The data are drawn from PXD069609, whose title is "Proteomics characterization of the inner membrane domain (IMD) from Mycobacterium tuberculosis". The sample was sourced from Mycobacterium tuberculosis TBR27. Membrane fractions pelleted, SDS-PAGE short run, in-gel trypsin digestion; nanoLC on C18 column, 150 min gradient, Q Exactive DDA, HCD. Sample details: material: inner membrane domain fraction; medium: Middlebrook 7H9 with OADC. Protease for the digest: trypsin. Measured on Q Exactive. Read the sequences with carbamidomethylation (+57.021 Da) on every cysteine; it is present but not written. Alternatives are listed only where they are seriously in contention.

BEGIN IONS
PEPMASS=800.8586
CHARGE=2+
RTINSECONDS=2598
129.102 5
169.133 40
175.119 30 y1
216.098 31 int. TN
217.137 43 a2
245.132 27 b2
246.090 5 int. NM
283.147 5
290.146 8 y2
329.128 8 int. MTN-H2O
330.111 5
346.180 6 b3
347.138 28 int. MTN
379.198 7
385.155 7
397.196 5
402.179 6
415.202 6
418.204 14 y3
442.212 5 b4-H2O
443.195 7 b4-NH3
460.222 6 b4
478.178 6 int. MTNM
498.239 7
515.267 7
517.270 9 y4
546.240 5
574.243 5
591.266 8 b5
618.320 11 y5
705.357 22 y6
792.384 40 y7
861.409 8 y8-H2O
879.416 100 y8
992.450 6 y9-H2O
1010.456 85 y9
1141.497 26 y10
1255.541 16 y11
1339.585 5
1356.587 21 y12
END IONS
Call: LMTNMMSSSTVQDR, firm, 99%
Modified residues: none | Bonds covered: 12 of 13 | Protein match: L-gulono-1,4-lactone dehydrogenase (Rv1771, P9WIT3) | Position in protein: 270-283 | Species: Mycobacterium tuberculosis | Measured neutral mass: 1599.703 Da | Order not fixed by the main ion series: L1-M2